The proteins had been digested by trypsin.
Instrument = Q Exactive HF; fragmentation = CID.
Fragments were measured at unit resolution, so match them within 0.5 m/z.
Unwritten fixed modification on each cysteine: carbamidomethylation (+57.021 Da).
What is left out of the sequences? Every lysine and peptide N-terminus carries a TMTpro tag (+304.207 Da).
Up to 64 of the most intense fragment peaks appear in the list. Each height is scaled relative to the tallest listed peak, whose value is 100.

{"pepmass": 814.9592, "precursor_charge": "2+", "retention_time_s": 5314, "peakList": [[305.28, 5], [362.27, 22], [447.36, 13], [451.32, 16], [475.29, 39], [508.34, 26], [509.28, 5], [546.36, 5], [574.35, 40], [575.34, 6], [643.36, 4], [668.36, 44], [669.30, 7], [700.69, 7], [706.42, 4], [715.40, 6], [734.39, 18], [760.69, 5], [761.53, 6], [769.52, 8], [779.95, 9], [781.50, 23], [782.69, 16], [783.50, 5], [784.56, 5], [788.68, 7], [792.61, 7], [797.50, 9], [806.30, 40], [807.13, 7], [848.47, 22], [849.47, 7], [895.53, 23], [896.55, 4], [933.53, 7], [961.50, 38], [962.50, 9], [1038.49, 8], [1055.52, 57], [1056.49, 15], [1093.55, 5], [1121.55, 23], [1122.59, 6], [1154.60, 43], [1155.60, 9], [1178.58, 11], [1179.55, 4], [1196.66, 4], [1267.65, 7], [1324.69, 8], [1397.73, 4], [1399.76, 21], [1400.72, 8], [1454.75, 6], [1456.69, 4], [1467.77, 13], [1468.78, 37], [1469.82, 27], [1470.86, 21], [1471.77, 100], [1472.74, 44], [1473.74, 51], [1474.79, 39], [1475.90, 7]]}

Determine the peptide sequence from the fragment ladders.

The precursor m/z of 814.9592 at charge 2+ translates to a neutral mass of 1627.904 Da.

y series, read from the C-terminus, beginning at water plus a proton (19.018):
y1 451.32: +432.30 = K(+304.21)
y2 508.34: +57.02 = G
y3 668.36: +160.02 = C(+57.02)
y4 781.50: +113.14 = L/I
y5 895.53: +114.03 = N
y6 1055.52: +159.99 = C(+57.02)
y7 1154.60: +99.08 = V
y8 1267.65: +113.05 = L/I
Step from the last y ion to MH+: 361.26 = G with the terminal +304.21

We read the b series from the N-terminus, starting from a proton (1.007):
b1 362.27: +361.26 = G with the terminal +304.21
b2 475.29: +113.02 = L/I
b3 574.35: +99.06 = V
b4 734.39: +160.04 = C(+57.02)
b5 848.47: +114.08 = N
b6 961.50: +113.03 = L/I
b7 1121.55: +160.05 = C(+57.02)
b8 1178.58: +57.03 = G
Delta mass, final b ion to full peptide (MH+ minus water): 432.32 = K(+304.21)

matched_peptide = GIVCNLCGK; calculated_mass = 1627.904 Da. These steps cannot tell L from I.

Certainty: confident, 99%
Peak identities: y1 (451.32); y2 (508.34); y3 (668.36); y4 (781.50); y5 (895.53); y6 (1055.52); y7 (1154.60); y8 (1267.65); b1 (362.27); b2 (475.29); b3 (574.35); b4 (734.39); b5 (848.47); b6 (961.50); b7 (1121.55); b8 (1178.58); y6-NH3 (1038.49); a2 (447.36); a3 (546.36); a4 (706.42); a6 (933.53); a7 (1093.55); prec-H2O++ (806.30); y2 13C (509.28); b3 13C (575.34); y3 13C (669.30); b5 13C (849.47); y5 13C (896.55); b6 13C (962.50); y6 13C (1056.49); b7 13C (1122.59); y7 13C (1155.60); b8 13C (1179.55)